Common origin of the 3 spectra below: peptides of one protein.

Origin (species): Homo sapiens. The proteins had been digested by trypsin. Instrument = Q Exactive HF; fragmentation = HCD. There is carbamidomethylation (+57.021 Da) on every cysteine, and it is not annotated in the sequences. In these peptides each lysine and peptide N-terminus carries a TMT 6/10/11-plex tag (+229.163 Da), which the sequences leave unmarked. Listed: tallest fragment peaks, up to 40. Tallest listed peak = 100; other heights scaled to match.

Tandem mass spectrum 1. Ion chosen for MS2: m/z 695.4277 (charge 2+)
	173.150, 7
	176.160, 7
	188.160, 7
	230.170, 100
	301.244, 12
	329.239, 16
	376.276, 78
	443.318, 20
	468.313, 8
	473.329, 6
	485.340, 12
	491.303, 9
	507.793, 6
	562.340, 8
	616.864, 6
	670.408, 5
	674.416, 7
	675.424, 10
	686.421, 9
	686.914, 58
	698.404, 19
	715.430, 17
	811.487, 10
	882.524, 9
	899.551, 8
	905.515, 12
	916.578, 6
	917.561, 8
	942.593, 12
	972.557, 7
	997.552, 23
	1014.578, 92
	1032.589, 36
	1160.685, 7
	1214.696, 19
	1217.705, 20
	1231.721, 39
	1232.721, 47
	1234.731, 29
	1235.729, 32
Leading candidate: VRTELADK [99%]
Peak annotations:
- 376.276: y1
- 491.303: y2
- 562.340: y3
- 675.424: y4
- 905.515: y6
- 329.239: b1
- 485.340: b2
- 715.430: b4
- 899.551: b6
- 1014.578: b7
- 507.793: b7(2+)
- 468.313: b2-NH3
- 698.404: b4-NH3
- 811.487: b5-NH3
- 882.524: b6-NH3
- 997.552: b7-NH3
- 301.244: a1
- 686.421: parent-H2O(2+)
- 686.914: parent-NH3(2+)
- 230.170: cleaved tag

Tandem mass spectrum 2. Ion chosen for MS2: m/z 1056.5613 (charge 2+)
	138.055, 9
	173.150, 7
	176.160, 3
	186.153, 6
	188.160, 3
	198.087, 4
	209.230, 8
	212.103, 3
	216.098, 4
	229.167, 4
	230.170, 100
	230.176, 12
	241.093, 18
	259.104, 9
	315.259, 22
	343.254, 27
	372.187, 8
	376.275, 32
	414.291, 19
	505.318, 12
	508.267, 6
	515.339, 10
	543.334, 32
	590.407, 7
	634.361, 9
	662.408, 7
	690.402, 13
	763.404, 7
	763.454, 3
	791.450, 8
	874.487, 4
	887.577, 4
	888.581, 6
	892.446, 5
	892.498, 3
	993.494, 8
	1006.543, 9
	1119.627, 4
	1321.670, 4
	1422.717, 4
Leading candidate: IAEFTTNLTEEEEK [99%]
Peak annotations:
- 376.275: y1
- 505.318: y2
- 634.361: y3
- 763.404: y4
- 892.446: y5
- 993.494: y6
- 1321.670: y9
- 1422.717: y10
- 343.254: b1
- 414.291: b2
- 543.334: b3
- 690.402: b4
- 791.450: b5
- 892.498: b6
- 1006.543: b7
- 1119.627: b8
- 874.487: b6-H2O
- 315.259: a1
- 515.339: a3
- 662.408: a4
- 763.454: a5
- 198.087: int(TN-H2O)
- 216.098: int(TN)
- 230.170: cleaved tag

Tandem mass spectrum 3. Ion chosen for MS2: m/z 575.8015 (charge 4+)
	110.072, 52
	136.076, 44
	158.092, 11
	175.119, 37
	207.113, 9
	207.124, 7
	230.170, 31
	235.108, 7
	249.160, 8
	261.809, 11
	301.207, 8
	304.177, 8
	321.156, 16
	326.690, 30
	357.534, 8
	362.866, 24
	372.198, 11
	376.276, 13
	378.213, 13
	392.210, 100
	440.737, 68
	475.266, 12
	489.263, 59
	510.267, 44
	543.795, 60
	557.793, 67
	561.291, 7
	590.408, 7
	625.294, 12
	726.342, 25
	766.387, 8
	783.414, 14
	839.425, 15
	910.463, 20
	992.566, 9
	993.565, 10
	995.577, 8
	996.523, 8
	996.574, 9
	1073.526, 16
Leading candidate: RHEMPPHIYAITDTAYR [99%]
Peak annotations:
- 175.119: y1
- 510.267: y4
- 625.294: y5
- 726.342: y6
- 839.425: y7
- 910.463: y8
- 1073.526: y9
- 326.690: b3(2+)
- 783.414: b4
- 392.210: b4(2+)
- 261.809: b4(3+)
- 440.737: b5(2+)
- 489.263: b6(2+)
- 557.793: b7(2+)
- 372.198: b7(3+)
- 158.092: y1-NH3
- 321.156: y2-NH3
- 766.387: b4-NH3
- 207.113: int(YA-CO)
- 235.108: int(YA)
- 110.072: H immonium
- 136.076: Y immonium
- 230.170: cleaved tag

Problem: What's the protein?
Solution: Myosin-9 (MYH9, P35579).